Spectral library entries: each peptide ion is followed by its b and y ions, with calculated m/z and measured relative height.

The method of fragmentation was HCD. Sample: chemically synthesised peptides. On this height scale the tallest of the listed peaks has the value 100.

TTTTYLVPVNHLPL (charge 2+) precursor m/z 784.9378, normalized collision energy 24
132.102 Th, 1 (y1);
203.103 Th, 6 (b2);
229.155 Th, 27 (y2);
304.150 Th, 2 (b3);
342.239 Th, 1 (y3);
405.198 Th, 4 (b4);
568.261 Th, 6 (b5);
582.842 Th, 1 (y10^2);
593.341 Th, 3 (y5);
614.322 Th, 1 (b11^2);
633.366 Th, 1 (y11^2);
670.864 Th, 2 (b12^2);
681.345 Th, 13 (b6);
683.890 Th, 2 (y12^2);
692.409 Th, 1 (y6);
719.390 Th, 2 (b13^2);
734.414 Th, 1 (y13^2);
780.414 Th, 14 (b7);
789.462 Th, 100 (y7);
877.467 Th, 1 (b8);
888.530 Th, 32 (y8);
976.535 Th, 1 (b9);
1001.614 Th, 25 (y9);
1164.678 Th, 13 (y10);
1227.637 Th, 1 (b11);
1265.725 Th, 6 (y11);
1340.721 Th, 13 (b12);
1366.773 Th, 3 (y12)

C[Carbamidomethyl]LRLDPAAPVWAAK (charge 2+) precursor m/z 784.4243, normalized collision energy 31
147.113 Th, 60 (y1);
218.150 Th, 61 (y2);
289.187 Th, 38 (y3);
475.266 Th, 47 (y4);
497.761 Th, 33 (b9^2);
658.334 Th, 100 (b5);
671.388 Th, 45 (y6);
897.461 Th, 69 (b8);
910.515 Th, 36 (y9);
1093.582 Th, 43 (b10)

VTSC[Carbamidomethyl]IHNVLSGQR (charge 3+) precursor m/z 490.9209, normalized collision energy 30
175.119 Th, 10 (y1);
201.123 Th, 25 (b2);
303.178 Th, 2 (y2);
360.199 Th, 9 (y3);
406.690 Th, 2 (b7^2);
447.231 Th, 47 (y4);
455.746 Th, 41 (y8^2);
512.288 Th, 13 (y9^2);
560.315 Th, 41 (y5);
592.304 Th, 22 (y10^2);
635.820 Th, 100 (y11^2);
659.383 Th, 22 (y6);
686.344 Th, 100 (y12^2);
773.426 Th, 58 (y7);
812.372 Th, 10 (b7);
910.485 Th, 49 (y8);
1023.569 Th, 11 (y9)

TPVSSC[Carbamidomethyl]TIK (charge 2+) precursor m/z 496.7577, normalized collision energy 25
147.113 Th, 4 (y1);
199.108 Th, 19 (b2);
260.197 Th, 1 (y2);
298.176 Th, 11 (b3);
385.208 Th, 3 (b4);
397.707 Th, 9 (y7^2);
446.234 Th, 100 (y8^2);
521.275 Th, 1 (y4);
608.307 Th, 9 (y5);
695.339 Th, 56 (y6);
733.319 Th, 2 (b7);
794.408 Th, 45 (y7);
846.403 Th, 1 (b8);
891.460 Th, 8 (y8)

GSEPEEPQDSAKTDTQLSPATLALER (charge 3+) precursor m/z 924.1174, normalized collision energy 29
145.061 Th, 4 (b2);
175.119 Th, 14 (y1);
274.103 Th, 4 (b3);
417.246 Th, 6 (y3);
435.756 Th, 11 (y8^2);
479.272 Th, 6 (y9^2);
488.283 Th, 7 (y4);
500.199 Th, 4 (b5);
601.367 Th, 6 (y5);
628.276 Th, 5 (b12^2);
629.241 Th, 12 (b6);
702.414 Th, 6 (y6);
773.452 Th, 7 (y7);
822.452 Th, 5 (y15^2);
854.353 Th, 5 (b8);
870.504 Th, 100 (y8);
901.486 Th, 10 (y17^2);
957.536 Th, 71 (y9);
959.000 Th, 6 (y18^2);
1070.620 Th, 20 (y10);
1071.556 Th, 100 (y20^2);
1136.077 Th, 14 (y21^2);
1198.679 Th, 6 (y11);
1249.125 Th, 21 (y23^2);
1299.727 Th, 6 (y12);
1414.754 Th, 6 (y13);
1515.801 Th, 10 (y14)

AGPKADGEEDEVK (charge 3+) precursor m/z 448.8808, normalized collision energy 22
129.066 Th, 36 (b2);
147.113 Th, 17 (y1);
226.119 Th, 1 (b3);
245.629 Th, 1 (y4^2);
246.181 Th, 22 (y2);
270.642 Th, 4 (b6^2);
299.153 Th, 4 (b7^2);
310.150 Th, 7 (y5^2);
354.214 Th, 3 (b4);
363.674 Th, 23 (b8^2);
374.672 Th, 2 (y6^2);
375.224 Th, 7 (y3);
403.182 Th, 3 (y7^2);
425.251 Th, 3 (b5);
428.196 Th, 7 (b9^2);
460.696 Th, 1 (y8^2);
485.709 Th, 4 (b10^2);
490.251 Th, 54 (y4);
540.278 Th, 14 (b6);
550.231 Th, 3 (b11^2);
560.262 Th, 4 (y10^2);
597.299 Th, 48 (b7);
608.788 Th, 97 (y11^2);
619.293 Th, 100 (y5);
637.299 Th, 51 (y12^2);
726.342 Th, 34 (b8);
748.336 Th, 5 (y6);
805.357 Th, 5 (y7);
855.384 Th, 2 (b9);
920.384 Th, 2 (y8);
970.411 Th, 2 (b10);
991.421 Th, 3 (y9);
1099.454 Th, 2 (b11)

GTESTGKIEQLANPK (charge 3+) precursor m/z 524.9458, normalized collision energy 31
147.113 Th, 7 (y1);
159.076 Th, 40 (b2);
244.166 Th, 62 (y2);
288.119 Th, 2 (b3);
358.208 Th, 22 (y3);
375.151 Th, 3 (b4);
429.246 Th, 35 (y4);
520.809 Th, 11 (y9^2);
542.330 Th, 27 (y5);
549.319 Th, 46 (y10^2);
599.843 Th, 42 (y11^2);
643.359 Th, 100 (y12^2);
670.388 Th, 26 (y6);
707.880 Th, 80 (y13^2);
774.399 Th, 2 (b8);
799.431 Th, 40 (y7);
903.442 Th, 3 (b9);
912.515 Th, 40 (y8);
1097.631 Th, 3 (y10)

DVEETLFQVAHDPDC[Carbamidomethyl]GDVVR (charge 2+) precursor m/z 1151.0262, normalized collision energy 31
175.119 Th, 12 (y1);
215.103 Th, 7 (b2);
344.145 Th, 9 (b3);
373.256 Th, 17 (y3);
473.188 Th, 8 (b4);
545.304 Th, 4 (y5);
574.235 Th, 13 (b5);
670.307 Th, 4 (y12^2);
687.320 Th, 13 (b6);
705.335 Th, 30 (y6);
734.336 Th, 4 (y13^2);
807.870 Th, 7 (y14^2);
834.388 Th, 9 (b7);
864.412 Th, 5 (y15^2);
914.936 Th, 5 (y16^2);
917.415 Th, 100 (y8);
962.447 Th, 7 (b8);
979.457 Th, 5 (y17^2);
1032.442 Th, 21 (y9);
1061.515 Th, 6 (b9);
1093.513 Th, 3 (y19^2);
1132.552 Th, 3 (b10);
1169.500 Th, 26 (y10);
1240.537 Th, 40 (y11);
1269.611 Th, 3 (b11);
1339.606 Th, 14 (y12);
1384.638 Th, 14 (b12);
1467.665 Th, 9 (y13);
1614.733 Th, 11 (y14);
1727.817 Th, 4 (y15)

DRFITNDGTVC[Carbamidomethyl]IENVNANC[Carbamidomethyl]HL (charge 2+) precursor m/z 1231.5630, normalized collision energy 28
269.161 Th, 56 (y2);
429.191 Th, 26 (y3);
532.288 Th, 13 (b4);
543.234 Th, 27 (y4);
614.271 Th, 24 (y5);
633.336 Th, 7 (b5);
728.314 Th, 54 (y6);
747.378 Th, 11 (b6);
827.383 Th, 15 (y7);
862.405 Th, 100 (b7);
919.427 Th, 7 (b8);
941.426 Th, 33 (y8);
1020.474 Th, 22 (b9);
1070.468 Th, 24 (y9);
1119.543 Th, 29 (b10);
1174.050 Th, 60 (y20^2);
1183.552 Th, 13 (y10);
1279.574 Th, 8 (b11);
1343.583 Th, 13 (y11);
1392.658 Th, 9 (b12)